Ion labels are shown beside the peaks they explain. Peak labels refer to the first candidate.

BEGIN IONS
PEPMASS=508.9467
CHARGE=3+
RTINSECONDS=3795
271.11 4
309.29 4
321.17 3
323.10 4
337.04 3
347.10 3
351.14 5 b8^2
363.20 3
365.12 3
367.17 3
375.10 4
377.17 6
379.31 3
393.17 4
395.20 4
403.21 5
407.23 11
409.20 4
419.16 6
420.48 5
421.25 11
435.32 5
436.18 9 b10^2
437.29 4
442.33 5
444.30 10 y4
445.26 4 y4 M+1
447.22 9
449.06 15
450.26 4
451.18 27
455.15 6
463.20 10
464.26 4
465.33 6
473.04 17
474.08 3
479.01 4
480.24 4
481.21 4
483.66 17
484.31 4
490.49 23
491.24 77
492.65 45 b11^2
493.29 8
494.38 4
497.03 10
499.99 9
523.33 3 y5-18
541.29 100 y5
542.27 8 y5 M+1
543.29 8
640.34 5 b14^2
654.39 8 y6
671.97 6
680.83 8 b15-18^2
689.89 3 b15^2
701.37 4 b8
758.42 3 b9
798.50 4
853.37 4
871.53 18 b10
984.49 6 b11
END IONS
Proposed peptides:
1. DASAVVGTGLLPPTVQ	0.90
PTMs: none; Molecular formula: C67H113N17O23; Monoisotopic mass: 1523.8195 Da; Matched intensity: 38%; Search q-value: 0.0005; Measured neutral mass: 1523.818 Da

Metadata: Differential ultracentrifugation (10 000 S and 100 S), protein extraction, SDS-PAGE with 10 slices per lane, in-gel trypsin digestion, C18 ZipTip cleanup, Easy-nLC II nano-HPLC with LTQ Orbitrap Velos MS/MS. Conditions of this sample: run type: fraction series; organism: Methanosaeta and Candidatus Velamenicoccus archaeovorus (enrichment culture); material: cells; medium: methanogenic medium with limonene as carbon source; fraction: gel slice 02. enzyme=trypsin. How were the spectra acquired? On LTQ Orbitrap Velos, using CID. Fragment m/z values are accurate only to about 0.5.